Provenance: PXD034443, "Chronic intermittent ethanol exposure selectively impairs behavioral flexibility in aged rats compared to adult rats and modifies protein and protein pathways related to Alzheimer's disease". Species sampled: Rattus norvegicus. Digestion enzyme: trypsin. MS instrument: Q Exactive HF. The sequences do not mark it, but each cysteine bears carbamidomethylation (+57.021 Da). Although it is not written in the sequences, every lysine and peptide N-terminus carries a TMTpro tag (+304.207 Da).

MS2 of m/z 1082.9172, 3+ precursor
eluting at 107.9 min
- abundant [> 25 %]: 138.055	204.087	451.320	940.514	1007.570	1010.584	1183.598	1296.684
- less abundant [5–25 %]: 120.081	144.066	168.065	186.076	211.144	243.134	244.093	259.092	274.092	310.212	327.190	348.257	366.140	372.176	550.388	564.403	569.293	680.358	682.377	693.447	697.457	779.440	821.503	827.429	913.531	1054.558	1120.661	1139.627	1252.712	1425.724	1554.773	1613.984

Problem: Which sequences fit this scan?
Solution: EVM[Oxidation]FLNELEEILDVIEPSEFVK (99%)

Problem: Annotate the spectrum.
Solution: 451.320 (y1+); 550.388 (y2+); 697.457 (y3+); 913.531 (y5+); 1010.584 (y6+); 1139.627 (y7+); 1252.712 (y8+); 680.358 (b3+); 827.429 (b4+); 940.514 (b5+); 1054.558 (b6+); 1183.598 (b7+); 1296.684 (b8+); 1425.724 (b9+); 1554.773 (b10+); 243.134 (int. EL); 244.093 (int. NE); 259.092 (int. EE); 372.176 (int. ELE); 120.081 (F immonium)

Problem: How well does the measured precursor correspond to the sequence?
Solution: The m/z should be 1082.9166 in theory, so the error is +0.6 ppm.

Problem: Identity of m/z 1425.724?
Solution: The peak at m/z 1425.724 is assigned to b9+, which represents the first 9 residues (EVMFLNELE), charge 1+.